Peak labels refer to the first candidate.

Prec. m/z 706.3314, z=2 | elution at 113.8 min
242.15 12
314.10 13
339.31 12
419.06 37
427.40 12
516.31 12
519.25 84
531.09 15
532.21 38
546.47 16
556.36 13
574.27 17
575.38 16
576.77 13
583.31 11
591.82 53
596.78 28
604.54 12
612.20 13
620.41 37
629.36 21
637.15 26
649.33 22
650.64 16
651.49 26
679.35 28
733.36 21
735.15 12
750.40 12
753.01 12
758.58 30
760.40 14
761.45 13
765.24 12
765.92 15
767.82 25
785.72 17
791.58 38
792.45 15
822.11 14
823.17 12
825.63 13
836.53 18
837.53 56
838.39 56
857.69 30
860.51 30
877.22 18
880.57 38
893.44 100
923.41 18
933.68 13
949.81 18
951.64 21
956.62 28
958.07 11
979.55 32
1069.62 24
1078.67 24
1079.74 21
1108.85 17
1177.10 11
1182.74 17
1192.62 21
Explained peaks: y_4 519.25 | y_5 620.41 | y_6 733.36 | y_7 880.57 | b_3 419.06 | b_4 532.21 | b_5 679.35 | b_7 893.44
Leading candidate: (+27.99)-ENFLFLTPDC(+57.02)K
Assignment confidence: 0.90
Mods: formylation on the N-terminus and carbamidomethylation on C10 | Chemical formula: C64H94N14O20S | Theoretical neutral mass: 1410.6490 Da | Precursor mass error: -0.5 ppm | Share of listed intensity explained: 26% | Cleavages seen: 5 of 10 | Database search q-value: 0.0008 | Organism: Homo sapiens | Order not shown by the fragments: E1-F3, P8-K11

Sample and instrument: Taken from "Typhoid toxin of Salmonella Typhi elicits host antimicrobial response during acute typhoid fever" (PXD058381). Sampled organism(s): Homo sapiens. Sample conditions: material: blood plasma, immunodepleted of 14 abundant proteins. Digestion protease: trypsin. Measured on LTQ Orbitrap Elite (CID). Low-resolution MS/MS; allow 0.5 m/z on fragment masses.